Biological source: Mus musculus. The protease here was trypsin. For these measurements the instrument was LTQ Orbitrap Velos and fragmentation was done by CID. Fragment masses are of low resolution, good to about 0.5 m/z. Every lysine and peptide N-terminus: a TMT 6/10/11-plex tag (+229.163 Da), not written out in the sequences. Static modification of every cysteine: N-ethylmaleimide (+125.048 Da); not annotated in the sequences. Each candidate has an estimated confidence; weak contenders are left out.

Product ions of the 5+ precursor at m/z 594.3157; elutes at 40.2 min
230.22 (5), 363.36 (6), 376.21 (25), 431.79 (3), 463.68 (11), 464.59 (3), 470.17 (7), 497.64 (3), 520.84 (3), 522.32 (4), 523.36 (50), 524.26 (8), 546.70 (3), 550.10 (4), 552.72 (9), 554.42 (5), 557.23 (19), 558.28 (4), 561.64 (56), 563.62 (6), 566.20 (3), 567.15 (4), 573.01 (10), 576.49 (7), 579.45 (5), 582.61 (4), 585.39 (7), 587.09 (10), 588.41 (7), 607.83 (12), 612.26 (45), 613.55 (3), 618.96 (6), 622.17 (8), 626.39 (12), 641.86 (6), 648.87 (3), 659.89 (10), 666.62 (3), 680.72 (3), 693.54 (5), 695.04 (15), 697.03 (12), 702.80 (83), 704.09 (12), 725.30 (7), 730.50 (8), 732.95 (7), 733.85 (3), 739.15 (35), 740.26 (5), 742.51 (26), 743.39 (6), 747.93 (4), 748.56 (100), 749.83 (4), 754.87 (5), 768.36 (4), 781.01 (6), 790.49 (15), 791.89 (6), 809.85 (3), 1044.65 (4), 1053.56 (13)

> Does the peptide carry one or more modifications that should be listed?
Modifications to report: none.

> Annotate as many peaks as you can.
{"376.21": "y(1)", "463.68": "y(9)^3+", "522.32": "b(2)", "523.36": "y(2)", "524.26": "y(2) M+1", "552.72": "y(7)^2+ or b(5)-H2O^2+", "561.64": "b(5)^2+", "573.01": "b(11)^3+", "622.17": "b(12)^3+", "626.39": "y(8)^2+", "659.89": "b(13)^3+", "695.04": "y(9)^2+", "702.80": "b(14)^3+", "725.30": "y(4)", "730.50": "y(10)^2+", "748.56": "b(15)^3+", "754.87": "b(9)^2+", "781.01": "y(11)^2+", "790.49": "b(10)^2+", "1053.56": "b(14)^2+"}

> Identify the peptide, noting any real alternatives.
  YENEKNNGTAHFLEHMAFK: confident, 99%